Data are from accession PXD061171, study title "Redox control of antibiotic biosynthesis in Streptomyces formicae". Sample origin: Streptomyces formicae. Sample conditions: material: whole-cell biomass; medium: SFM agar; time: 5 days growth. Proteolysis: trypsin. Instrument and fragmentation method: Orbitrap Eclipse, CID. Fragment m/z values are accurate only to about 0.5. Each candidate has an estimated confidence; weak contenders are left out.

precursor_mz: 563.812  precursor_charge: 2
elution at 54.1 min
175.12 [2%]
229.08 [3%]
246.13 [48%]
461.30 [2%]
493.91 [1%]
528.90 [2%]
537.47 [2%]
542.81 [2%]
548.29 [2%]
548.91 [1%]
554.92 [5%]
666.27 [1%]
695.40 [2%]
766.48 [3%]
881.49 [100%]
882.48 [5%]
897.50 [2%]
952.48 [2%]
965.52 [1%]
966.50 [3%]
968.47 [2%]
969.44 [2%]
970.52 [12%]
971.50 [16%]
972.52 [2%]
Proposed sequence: (tmtpro)-GVSFADAR
How sure: confident, 99%
Mods: a TMTpro tag on the N-terminus; Theoretical neutral mass: 1125.6103 Da; Explained intensity: 78%; Cleavages seen: 6 of 7
Ions assigned: y1 at 175.12 | y2-NH3 at 229.08 | y2 at 246.13 | b2 at 461.30 | b3 at 548.29 | prec-H2O(2+) at 554.92 | b4 at 695.40 | b5 at 766.48 | b6 at 881.49 | b6+i at 882.48 | b7 at 952.48